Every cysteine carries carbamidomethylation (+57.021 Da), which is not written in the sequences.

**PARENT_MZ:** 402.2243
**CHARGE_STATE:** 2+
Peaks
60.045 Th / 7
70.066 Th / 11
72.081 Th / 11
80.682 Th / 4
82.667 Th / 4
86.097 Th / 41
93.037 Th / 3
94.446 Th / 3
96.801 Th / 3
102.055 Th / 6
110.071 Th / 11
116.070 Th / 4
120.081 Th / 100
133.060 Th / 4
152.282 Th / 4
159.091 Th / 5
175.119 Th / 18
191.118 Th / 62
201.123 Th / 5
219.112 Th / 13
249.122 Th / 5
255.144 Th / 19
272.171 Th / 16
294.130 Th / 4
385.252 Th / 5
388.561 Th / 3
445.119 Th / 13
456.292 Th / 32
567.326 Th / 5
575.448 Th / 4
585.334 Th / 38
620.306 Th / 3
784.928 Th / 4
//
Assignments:
70.066 imm. P
86.097 imm. L/I
102.055 imm. E
120.081 imm. F
175.119 y1
191.118 a2
219.112 b2
255.144 y2-NH3
272.171 y2
385.252 y3
456.292 y4
567.326 y5-H2O
585.334 y5
Shortlist:
- AFEAIPR (0.99)
PTMs: none
Chemical formula: C37H58N10O10
Monoisotopic mass: 802.4337 Da
Mass error: +0.4 ppm
Explained intensity: 78%
Bonds covered: 5 of 6
Measured neutral mass: 802.434 Da

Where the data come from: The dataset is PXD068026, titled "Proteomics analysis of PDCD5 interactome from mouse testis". The sample was sourced from Mus musculus. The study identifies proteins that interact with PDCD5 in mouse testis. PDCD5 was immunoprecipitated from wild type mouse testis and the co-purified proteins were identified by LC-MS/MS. Recorded for this sample: material: testis; genotype: wild type; extract: PDCD5 immunoprecipitate. The protease used was trypsin. Instrument = Q Exactive Plus. Note that fragments of known charge are reported as if singly charged.